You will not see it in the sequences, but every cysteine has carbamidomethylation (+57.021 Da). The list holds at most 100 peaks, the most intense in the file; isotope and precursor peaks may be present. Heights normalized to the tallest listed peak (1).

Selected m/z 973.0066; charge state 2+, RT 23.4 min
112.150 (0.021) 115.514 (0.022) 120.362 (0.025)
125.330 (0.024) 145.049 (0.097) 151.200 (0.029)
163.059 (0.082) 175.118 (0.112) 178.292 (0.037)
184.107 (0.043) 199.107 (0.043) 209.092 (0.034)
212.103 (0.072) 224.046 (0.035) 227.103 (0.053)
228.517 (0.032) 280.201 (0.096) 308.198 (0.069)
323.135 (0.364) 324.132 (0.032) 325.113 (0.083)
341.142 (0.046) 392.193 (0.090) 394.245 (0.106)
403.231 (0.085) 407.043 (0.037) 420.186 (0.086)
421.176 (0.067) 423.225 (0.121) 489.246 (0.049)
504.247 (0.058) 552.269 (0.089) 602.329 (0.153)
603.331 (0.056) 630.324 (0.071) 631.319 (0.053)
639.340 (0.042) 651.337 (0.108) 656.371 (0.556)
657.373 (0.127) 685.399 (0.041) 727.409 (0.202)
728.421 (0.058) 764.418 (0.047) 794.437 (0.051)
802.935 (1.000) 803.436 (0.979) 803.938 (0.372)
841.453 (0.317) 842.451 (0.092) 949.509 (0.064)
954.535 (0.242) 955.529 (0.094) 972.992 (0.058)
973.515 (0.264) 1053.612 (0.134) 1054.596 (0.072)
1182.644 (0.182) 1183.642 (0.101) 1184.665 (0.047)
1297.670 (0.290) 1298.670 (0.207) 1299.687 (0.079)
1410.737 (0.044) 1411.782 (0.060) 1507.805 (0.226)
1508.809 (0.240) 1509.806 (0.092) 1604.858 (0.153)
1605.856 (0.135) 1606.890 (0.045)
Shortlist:
#1 EPNPPIDEVINAPGVVER, 0.99
Modified residues: none
Formula: C85H137N23O29
Calculated monoisotopic mass: 1943.9953 Da
Mass error: +1.7 ppm
Intensity explained: 76%
Bonds covered: 12 of 17
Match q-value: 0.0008
Residues the ladder does not order: E1-P2, P5-I6, P13-V15, V16-E17
Annotated peaks:
- 175.118: y1
- 403.231: y3
- 656.371: y6
- 727.409: y7
- 841.453: y8
- 954.535: y9
- 1053.612: y10
- 1182.644: y11
- 1297.670: y12
- 1507.805: y14
- 1604.858: y15
- 802.935: y15 2+
- 227.103: b2
- 341.142: b3
- 639.340: y6-NH3
- 209.092: b2-H2O
- 323.135: b3-H2O
- 420.186: b4-H2O
- 421.176: b4-NH3
- 630.324: b6-H2O
- 199.107: a2
- 184.107: int. PN-CO
- 212.103: int. PN
- 308.198: int. PPI
- 423.225: int. PPID
- 552.269: int. PPIDE
- 651.337: int. PPIDEV
- 657.373: y6 13C
- 803.436: y15 2+ 13C
- 803.938: y15 2+ 13C2
- 842.451: y8 13C
- 1183.642: y11 13C
- 1298.670: y12 13C
- 1508.809: y14 13C
- 1509.806: y14 13C2
- 1605.856: y15 13C

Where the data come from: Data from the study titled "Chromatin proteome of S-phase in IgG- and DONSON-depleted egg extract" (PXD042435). The biological source of the sample is Xenopus laevis. The protease used was trypsin. Note that the instrument was Orbitrap Fusion Lumos.